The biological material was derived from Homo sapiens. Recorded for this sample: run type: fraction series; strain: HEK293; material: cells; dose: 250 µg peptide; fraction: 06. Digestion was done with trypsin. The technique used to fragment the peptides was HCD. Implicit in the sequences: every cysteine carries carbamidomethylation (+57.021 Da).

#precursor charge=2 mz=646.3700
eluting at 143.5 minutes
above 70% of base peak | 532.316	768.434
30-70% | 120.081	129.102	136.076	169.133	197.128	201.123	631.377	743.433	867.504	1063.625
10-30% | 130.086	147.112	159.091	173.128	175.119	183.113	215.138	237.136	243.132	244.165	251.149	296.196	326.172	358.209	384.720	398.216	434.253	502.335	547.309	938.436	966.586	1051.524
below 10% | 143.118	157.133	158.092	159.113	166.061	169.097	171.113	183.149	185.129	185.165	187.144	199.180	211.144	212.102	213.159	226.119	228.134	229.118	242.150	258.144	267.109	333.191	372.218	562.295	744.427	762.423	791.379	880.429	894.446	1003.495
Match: DIPVVHQ[Deamidated]LLTR (prob. 99%)
Modifications: deamidation on Q7; Calculated monoisotopic mass: 1290.7296 Da; Error: -3.2 ppm; Cleavages seen: 7 of 10; Protein's organism: Homo sapiens; Neutral mass: 1290.725 Da
Fragment matches:
y_1-NH3+	158.092
y_1+	175.119
a_2+	201.123
b_2+	229.118
internal PVV	296.196
b_3+	326.172
y_6++	384.720
y_7++	434.253
y_4+	502.335
y_9++	532.316
internal PVVHQ[Deamidated]	562.295
y_5+	631.377
y_6+	768.434
y_7+	867.504
y_9+	1063.625